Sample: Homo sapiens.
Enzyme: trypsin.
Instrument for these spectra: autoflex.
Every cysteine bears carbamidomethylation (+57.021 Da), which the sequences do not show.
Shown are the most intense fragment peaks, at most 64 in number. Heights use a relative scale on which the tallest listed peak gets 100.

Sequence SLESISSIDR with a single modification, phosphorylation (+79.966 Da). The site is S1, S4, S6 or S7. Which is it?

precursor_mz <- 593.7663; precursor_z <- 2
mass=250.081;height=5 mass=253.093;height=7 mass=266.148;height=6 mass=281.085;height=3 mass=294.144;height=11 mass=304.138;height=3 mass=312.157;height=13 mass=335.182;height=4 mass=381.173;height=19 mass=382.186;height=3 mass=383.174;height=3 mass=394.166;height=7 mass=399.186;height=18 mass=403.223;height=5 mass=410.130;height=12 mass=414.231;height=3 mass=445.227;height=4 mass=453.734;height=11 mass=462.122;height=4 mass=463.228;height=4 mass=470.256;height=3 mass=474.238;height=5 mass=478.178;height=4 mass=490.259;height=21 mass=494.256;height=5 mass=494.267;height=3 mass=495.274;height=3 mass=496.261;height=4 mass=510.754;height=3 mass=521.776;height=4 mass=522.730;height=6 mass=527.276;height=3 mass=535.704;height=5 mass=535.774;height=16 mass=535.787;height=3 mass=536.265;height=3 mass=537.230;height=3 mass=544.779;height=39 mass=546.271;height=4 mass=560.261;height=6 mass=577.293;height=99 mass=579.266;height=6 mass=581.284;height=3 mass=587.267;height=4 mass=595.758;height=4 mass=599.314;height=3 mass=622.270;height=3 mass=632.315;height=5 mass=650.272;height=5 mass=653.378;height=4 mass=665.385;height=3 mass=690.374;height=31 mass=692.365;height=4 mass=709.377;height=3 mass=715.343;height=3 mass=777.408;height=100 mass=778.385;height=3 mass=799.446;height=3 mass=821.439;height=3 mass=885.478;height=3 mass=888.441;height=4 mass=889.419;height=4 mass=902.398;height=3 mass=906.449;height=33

The observation of b3 at 410.130, y7 at 777.408 and y8 at 906.449 is consistent with S1 and inconsistent with S4. The evidence from y5 at 577.293, y7 at 777.408 and y8 at 906.449 fits S1 and not S6. The signal assigned to y5 at 577.293, y7 at 777.408 and y8 at 906.449 is compatible with S1 and not with S7. So it is S1: S[+79.9663]LESISSIDR.

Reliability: 0.99
Annotation: y7 777.408, y5 577.293, precursor-H3PO4^2+ 544.779, y8 906.449, y6 690.374, y4 490.259, b4-H3PO4 399.186, b3-H3PO4 312.157, b3 410.130, y8^2+ 453.734, a2 253.093, y5-NH3 560.261, y3 403.223, y8-H2O 888.441, y8-NH3 889.419, b2 281.085